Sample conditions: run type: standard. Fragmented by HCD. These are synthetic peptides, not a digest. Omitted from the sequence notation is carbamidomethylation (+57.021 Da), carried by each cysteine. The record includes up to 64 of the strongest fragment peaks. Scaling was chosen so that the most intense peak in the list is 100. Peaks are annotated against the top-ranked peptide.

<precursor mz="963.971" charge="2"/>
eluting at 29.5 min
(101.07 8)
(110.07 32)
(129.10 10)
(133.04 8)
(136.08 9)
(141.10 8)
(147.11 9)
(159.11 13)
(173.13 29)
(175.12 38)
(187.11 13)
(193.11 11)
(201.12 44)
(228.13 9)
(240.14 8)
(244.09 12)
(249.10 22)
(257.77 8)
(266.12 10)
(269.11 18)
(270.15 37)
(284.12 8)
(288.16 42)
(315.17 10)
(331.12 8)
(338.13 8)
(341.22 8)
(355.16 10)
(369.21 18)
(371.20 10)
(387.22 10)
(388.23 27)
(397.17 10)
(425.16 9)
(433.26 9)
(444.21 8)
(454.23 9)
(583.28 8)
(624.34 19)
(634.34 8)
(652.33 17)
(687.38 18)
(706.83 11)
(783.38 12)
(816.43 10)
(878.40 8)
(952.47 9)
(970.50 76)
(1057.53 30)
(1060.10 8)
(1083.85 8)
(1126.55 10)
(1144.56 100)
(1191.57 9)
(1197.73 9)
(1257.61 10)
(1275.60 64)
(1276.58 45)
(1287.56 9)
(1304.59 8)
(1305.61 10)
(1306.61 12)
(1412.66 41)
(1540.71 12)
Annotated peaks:
mz,ion
101.07,Q immonium
110.07,H immonium
159.11,int. SV-CO
173.13,a2
175.12,y1
187.11,int. SV
201.12,b2
228.13,int. VQ
244.09,int. EGG
266.12,int. QH
269.11,int. HM
270.15,b3-H2O
284.12,int. PGE
288.16,b3
315.17,int. SVQ
355.16,int. PGEA
369.21,b4-H2O
371.20,y4-NH3
387.22,b4
388.23,y4
397.17,int. QHM
454.23,int. PGEAV
583.28,int. PGEAVE
634.34,b6-H2O
652.33,b6
687.38,y7
706.83,y14^2+
783.38,b7
816.43,y8
970.50,y10
1057.53,y11
1126.55,y12-H2O
1144.56,y12
1275.60,y13
1412.66,y14
1540.71,y15
Best candidate: SLSVQHMSSPGEAVEGGVR
Reliability: confident, 99%
Mods: none
Formula: C79H131N25O29S
Theoretical neutral mass: 1925.9265 Da
Order not shown by the fragments: S1-L2, P10-G11, A13-E15, G16-V18